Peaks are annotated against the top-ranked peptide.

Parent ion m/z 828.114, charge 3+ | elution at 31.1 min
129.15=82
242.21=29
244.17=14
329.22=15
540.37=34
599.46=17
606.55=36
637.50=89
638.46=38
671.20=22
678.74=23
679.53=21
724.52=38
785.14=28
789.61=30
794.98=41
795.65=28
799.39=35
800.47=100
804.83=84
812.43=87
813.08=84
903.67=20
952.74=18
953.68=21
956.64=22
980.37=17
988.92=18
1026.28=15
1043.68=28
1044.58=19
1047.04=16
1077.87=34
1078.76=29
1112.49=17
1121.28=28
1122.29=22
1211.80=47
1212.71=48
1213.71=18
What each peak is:
- y5, 540.37
- y6, 637.50
- y7, 724.52
- y9, 956.64
- y10, 1043.68
- y12, 1211.80
- y12(2+), 606.55
- y13(2+), 671.20
- y21(2+), 1077.87
- y22(2+), 1121.28
- b2, 242.21
- b3, 329.22
- y1-H2O, 129.15
- y10 13C, 1044.58
Putative IDs:
* LKSPVLSNTTTEPASTMSPPPAKK | 0.90
Formula: C108H184N28O36S
Calculated monoisotopic mass: 2481.3149 Da
Share of listed intensity explained: 37%
Bond coverage: 9 of 23
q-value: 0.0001
Protein: Ubiquitin carboxyl-terminal hydrolase 36 (USP36, Q9P275)
Protein positions: 665-688
Protein's organism: Homo sapiens
Precursor neutral mass: 2481.320 Da
Order taken from the database: L1-K2, P4-T11, P13-A14, T16-M17, P20-K24

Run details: Sample organism: Homo sapiens. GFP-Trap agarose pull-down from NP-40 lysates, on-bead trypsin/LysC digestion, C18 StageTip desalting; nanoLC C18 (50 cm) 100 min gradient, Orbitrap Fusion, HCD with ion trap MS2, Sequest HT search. Recorded for this sample: strain: HEK293T; material: cells; extract: GFP-Trap immunoprecipitate, on-bead tryptic digest. enzyme=trypsin. Spectra were acquired by HCD fragmentation; the instrument was Orbitrap Fusion. The fragment scans are low resolution (about ±0.5 m/z).